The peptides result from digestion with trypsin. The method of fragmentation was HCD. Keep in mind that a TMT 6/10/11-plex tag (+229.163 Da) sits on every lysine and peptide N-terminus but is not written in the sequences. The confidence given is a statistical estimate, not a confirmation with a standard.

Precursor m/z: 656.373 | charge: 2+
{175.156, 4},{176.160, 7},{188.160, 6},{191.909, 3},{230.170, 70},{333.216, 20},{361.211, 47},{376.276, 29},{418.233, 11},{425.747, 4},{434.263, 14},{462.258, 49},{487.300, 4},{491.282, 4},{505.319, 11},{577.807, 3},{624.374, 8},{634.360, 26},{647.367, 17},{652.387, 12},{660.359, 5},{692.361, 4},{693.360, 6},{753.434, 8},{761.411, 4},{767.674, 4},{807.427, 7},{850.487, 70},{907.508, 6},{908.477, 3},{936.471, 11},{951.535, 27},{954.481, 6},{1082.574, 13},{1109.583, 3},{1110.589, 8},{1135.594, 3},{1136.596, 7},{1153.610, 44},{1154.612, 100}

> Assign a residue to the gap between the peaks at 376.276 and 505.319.
Subtraction gives 129.043, which matches the residue mass of glutamate (E) (129.043).

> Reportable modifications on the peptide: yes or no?
No.

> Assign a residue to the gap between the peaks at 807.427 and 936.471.
The gap equals 129.044 and corresponds to glutamate (E), which has a residue mass of 129.043.

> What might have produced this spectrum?
#1 MTPTFEK	confident

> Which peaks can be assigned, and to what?
mz,ion
376.28,y1
505.32,y2
652.39,y3
753.43,y4
850.49,y5
425.75,y5^2
951.54,y6
361.21,b1
462.26,b2
660.36,b4
807.43,b5
936.47,b6
333.22,a1
434.26,a2
908.48,a6
647.37,parent-H2O^2
230.17,tag ion

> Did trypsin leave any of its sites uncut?
No site was missed.

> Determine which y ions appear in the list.
y1, y2, y3, y4, y5 and y6.

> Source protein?
Dipeptidase (CYJ91_06220, A0AAP8J1X3), residues 470 to 476 (other genes whose proteins hold it: 2).